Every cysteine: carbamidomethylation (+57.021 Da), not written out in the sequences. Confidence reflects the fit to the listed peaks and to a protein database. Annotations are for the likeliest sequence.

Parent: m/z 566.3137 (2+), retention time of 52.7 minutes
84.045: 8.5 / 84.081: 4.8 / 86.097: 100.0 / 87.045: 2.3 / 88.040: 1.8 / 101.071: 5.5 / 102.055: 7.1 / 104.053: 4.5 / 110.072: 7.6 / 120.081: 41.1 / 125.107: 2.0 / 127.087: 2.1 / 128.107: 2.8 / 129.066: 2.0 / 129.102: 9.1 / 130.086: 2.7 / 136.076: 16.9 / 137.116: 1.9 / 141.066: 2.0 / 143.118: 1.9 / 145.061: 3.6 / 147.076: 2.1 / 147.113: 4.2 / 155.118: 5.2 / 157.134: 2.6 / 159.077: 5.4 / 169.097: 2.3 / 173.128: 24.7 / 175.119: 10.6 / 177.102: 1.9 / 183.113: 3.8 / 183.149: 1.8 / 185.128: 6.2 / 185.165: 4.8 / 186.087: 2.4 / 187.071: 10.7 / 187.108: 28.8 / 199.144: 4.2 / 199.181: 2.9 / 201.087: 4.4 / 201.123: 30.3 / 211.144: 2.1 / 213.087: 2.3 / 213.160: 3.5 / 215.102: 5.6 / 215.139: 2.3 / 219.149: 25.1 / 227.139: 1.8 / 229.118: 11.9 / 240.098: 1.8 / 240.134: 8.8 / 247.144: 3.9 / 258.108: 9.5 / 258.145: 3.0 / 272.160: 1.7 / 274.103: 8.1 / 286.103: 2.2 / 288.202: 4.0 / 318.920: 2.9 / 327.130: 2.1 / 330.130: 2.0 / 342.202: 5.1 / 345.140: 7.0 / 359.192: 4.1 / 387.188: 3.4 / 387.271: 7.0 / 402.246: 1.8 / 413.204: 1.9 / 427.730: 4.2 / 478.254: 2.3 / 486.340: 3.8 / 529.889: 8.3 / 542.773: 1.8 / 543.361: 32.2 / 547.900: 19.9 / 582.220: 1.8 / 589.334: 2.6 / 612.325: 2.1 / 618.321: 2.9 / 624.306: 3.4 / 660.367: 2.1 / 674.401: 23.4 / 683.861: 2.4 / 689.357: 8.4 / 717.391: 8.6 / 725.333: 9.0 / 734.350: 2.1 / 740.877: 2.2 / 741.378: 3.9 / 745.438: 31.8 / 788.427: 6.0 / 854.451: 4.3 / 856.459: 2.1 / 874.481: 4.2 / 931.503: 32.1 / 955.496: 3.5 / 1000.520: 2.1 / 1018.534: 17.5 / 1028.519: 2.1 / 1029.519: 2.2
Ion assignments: y1+ = 175.119; y2+ = 288.202; y3+ = 387.271; y4+ = 486.340; y5+ = 543.361; y6+ = 674.401; y7+ = 745.438; y8+ = 874.481; y9+ = 931.503; y10+ = 1018.534; b2+ = 201.123; b3+ = 258.145; b4+ = 387.188; y10-H2O+ = 1000.520; b2-H2O+ = 183.113; b3-H2O+ = 240.134; a2+ = 173.128; a4+ = 359.192; int SG = 145.061; int GE-CO = 159.077; int VL-CO = 185.165; int GE = 187.071; int VV = 199.144; int EA = 201.087; int VL = 213.160; int GEA-H2O = 240.098; int GEA = 258.108; int SGE = 274.103; int SGEA = 345.140; imm. E-H2O = 84.045; imm. L/I = 86.097; imm. E = 102.055; imm. M = 104.053
Top hit: LSGEAMGVVLR
Estimated confidence: 99%
Calculated monoisotopic mass: 1130.6118 Da
Explained intensity: 55%
Cleavages seen: 10 of 10
From protein: Low-density lipoprotein receptor-related protein 5 (LRP5, O75197)
Residues: 1053-1063

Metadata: Sample organism: Homo sapiens. Sample conditions: strain: A549; material: cells; treatment: TNF-alpha; extract: FLAG-TNF receptor complex pull-down, in-gel digestion; method: SILAC labelling; fraction: 2. Digestion enzyme: trypsin. Precursors were fragmented using HCD.